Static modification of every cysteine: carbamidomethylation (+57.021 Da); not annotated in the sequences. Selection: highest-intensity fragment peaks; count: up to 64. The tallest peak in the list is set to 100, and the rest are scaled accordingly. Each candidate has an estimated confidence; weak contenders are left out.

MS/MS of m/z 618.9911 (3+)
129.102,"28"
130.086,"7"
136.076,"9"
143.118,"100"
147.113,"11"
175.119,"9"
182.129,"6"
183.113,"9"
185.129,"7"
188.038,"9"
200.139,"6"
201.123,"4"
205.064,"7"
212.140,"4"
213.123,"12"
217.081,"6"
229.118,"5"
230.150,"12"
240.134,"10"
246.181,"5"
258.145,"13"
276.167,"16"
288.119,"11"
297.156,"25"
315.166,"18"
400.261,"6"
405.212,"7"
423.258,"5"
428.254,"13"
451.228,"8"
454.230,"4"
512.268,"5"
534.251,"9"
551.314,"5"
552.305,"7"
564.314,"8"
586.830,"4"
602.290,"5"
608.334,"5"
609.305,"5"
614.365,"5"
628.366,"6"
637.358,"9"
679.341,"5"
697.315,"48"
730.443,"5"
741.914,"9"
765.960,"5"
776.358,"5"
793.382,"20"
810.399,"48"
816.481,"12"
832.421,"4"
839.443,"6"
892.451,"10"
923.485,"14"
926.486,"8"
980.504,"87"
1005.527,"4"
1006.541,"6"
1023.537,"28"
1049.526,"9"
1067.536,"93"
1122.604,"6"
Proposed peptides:
1. GM[Oxidation]SEALKVPSSTVEYLK 0.90
PTMs: oxidation on M2; Elemental formula: C81H135N19O28S; Error: +3.8 ppm; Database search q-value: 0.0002; Protein's organism: Homo sapiens; Observed mass: 1853.951 Da; Stretches of unproven order: G1-M2, S3-K7, S11-V13, Y15-L16
Interpreted peaks:
* 147.113 = y(1)
* 423.258 = y(3)
* 552.305 = y(4)
* 839.443 = y(7)
* 926.486 = y(8)
* 1023.537 = y(9)
* 512.268 = y(9)++
* 1122.604 = y(10)
* 205.064 = b(2)
* 832.421 = b(8)
* 129.102 = y(1)-H2O
* 130.086 = y(1)-NH3
* 1005.527 = y(9)-H2O
* 136.076 = immonium Y

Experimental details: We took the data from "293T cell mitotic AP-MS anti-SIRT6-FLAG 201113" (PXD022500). Source organism: Homo sapiens. Sample conditions: strain: HEK293T; material: cells; treatment: paclitaxel (mitotic arrest); time: mitosis; medium: DMEM with 10% fetal bovine serum; extract: anti-FLAG immunoprecipitation, in-gel digest. Proteolytic enzyme: trypsin. Instrument: Q Exactive HF, HCD.